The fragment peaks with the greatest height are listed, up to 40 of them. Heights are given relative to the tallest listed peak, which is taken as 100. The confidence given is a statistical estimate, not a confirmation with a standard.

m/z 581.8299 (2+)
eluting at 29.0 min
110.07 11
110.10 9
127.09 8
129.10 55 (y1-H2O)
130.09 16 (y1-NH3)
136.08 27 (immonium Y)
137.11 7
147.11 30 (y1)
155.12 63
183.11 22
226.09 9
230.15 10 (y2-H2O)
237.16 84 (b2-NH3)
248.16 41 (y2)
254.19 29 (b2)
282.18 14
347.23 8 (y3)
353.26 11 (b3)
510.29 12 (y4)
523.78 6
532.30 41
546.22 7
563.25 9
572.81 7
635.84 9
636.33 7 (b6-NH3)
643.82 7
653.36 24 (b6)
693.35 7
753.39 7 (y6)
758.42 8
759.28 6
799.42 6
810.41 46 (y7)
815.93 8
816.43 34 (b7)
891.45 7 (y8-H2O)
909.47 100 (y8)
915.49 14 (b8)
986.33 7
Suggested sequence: (+26)-VKVGNEYVTK
Assignment confidence: 0.85
Other possibilities: none
Modified residues: an acetaldehyde adduct on the N-terminus
Monoisotopic mass: 1161.6394 Da
Backbone bonds with an ion: 7 of 9
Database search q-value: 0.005

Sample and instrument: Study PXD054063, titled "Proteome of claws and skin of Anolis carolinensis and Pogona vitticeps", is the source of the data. Species in the dataset: Anolis carolinensis and Pogona vitticeps. enzyme=trypsin. Spectra were acquired by HCD fragmentation; the instrument was Orbitrap Exploris 480.